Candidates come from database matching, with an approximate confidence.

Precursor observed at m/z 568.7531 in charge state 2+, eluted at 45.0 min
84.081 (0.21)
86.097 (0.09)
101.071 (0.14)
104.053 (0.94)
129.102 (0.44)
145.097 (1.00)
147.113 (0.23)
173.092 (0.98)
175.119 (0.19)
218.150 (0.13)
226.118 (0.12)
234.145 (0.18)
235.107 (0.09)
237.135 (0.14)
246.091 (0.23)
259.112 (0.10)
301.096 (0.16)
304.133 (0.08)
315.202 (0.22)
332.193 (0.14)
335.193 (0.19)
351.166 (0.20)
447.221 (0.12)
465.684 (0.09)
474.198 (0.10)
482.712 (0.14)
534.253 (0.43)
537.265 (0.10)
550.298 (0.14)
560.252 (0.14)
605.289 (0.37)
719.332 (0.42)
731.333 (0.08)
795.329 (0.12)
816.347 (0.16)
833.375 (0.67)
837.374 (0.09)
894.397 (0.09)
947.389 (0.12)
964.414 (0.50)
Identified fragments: 145.097 -> a2 | 173.092 -> b2 | 104.053 -> immonium M | 833.375 -> y8 | 964.414 -> y9 | 129.102 -> y1-18 | 534.253 -> y5 | 719.332 -> y7 | 605.289 -> y6 | 147.113 -> y1 | 246.091 -> internal MN | 84.081 -> immonium K-17 | 351.166 -> y7-18^2 | 816.347 -> y8-17 | 482.712 -> y9^2 | 332.193 -> y3 | 218.150 -> y2 | 947.389 -> y9-17 | 447.221 -> y4 | 474.198 -> y9-17^2 | 304.133 -> b3
Putative IDs:
* TAMNNASDNAK (0.99)
Theoretical neutral mass: 1135.4928 Da | Backbone bonds with an ion: 9 of 10

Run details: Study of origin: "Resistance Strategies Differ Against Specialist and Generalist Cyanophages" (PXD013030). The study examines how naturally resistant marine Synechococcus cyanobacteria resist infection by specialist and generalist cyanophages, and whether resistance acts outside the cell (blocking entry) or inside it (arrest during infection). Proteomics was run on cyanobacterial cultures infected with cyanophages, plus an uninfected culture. Enzyme: trypsin. Instrument: Q Exactive; fragmentation: HCD.